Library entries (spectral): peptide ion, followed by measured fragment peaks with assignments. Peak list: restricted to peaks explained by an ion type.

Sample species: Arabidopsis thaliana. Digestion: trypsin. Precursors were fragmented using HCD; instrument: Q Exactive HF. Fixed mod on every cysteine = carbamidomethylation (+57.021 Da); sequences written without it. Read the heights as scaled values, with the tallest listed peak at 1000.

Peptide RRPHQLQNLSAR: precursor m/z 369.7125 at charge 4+
[
(333.188,1000) <y_3>
(515.789,642) <b_8^2+>
(394.737,388) <b_6^2+>
(246.157,356) <y_2>
(338.194,281) <b_5^2+>
(175.119,269) <y_1>
(458.766,249) <b_7^2+>
(507.274,92) <b_8-17^2+>
(446.271,87) <y_4>
(274.164,87) <b_4^2+>
(560.315,84) <y_5>
(101.072,66) <imm Q>
(225.797,51) <b_5^3+>
]
Estimated confidence: confident

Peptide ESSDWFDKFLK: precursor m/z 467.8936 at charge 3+
[
(159.092,1000) <imm W>
(120.081,711) <imm F>
(129.102,491) <y_1-18>
(147.113,480) <y_1>
(797.445,456) <y_6>
(492.272,378) <y_7^2+>
(650.386,370) <y_5>
(130.086,173) <y_1-17>
(549.785,159) <y_8^2+>
(535.363,156) <y_4>
(593.299,152) <y_9^2+>
(260.196,142) <y_2>
(199.071,140) <b_2-18>
(538.264,114) <int. FDKF>
(203.066,94) <int. SD>
]
Estimated confidence: confident

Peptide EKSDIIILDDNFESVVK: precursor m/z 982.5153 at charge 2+
[
(1278.650,1000) <y_11>
(1165.570,896) <y_10>
(1391.738,775) <y_12>
(240.134,773) <b_2-18>
(1052.487,738) <y_9>
(129.102,573) <y_1-18>
(555.277,402) <b_5-18>
(668.358,348) <b_6-18>
(686.368,343) <b_6>
(573.289,336) <b_5>
(316.150,312) <int. SDI>
(799.454,294) <b_7>
(973.514,281) <parent-18^2+>
(460.203,174) <b_4>
(429.235,169) <int. SDII>
(246.181,166) <y_2>
(1706.877,157) <y_15>
(258.145,148) <b_2>
(442.194,130) <b_4-18>
(912.539,126) <b_8>
(937.455,125) <y_8>
(147.112,121) <y_1>
(432.282,121) <y_4>
(120.081,116) <imm F>
(545.291,112) <a_5>
(345.174,78) <b_3>
(130.086,77) <y_1-17>
]
Estimated confidence: confident

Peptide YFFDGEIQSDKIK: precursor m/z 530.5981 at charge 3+
[
(136.076,1000) <imm Y>
(120.081,680) <imm F>
(283.144,616) <a_2>
(129.102,202) <y_1-18>
(147.113,162) <y_1>
(718.410,161) <y_6>
(640.330,140) <y_11^2+>
(311.139,113) <b_2>
(831.489,113) <y_7>
(590.353,111) <y_5>
(130.087,89) <y_1-17>
(1132.580,85) <y_10>
(566.797,78) <y_10^2+>
(449.167,54) <int. FDGE>
(701.383,54) <y_6-17>
(1017.564,51) <y_9>
(509.283,49) <y_9^2+>
(263.102,48) <int. FD>
(187.071,45) <int. GE>
(700.398,36) <y_6-18>
(102.056,36) <imm E>
(159.077,35) <int. GE-28>
(260.197,34) <y_2>
(235.108,26) <int. FD-28>
(243.136,23) <int. EI>
]
Estimated confidence: confident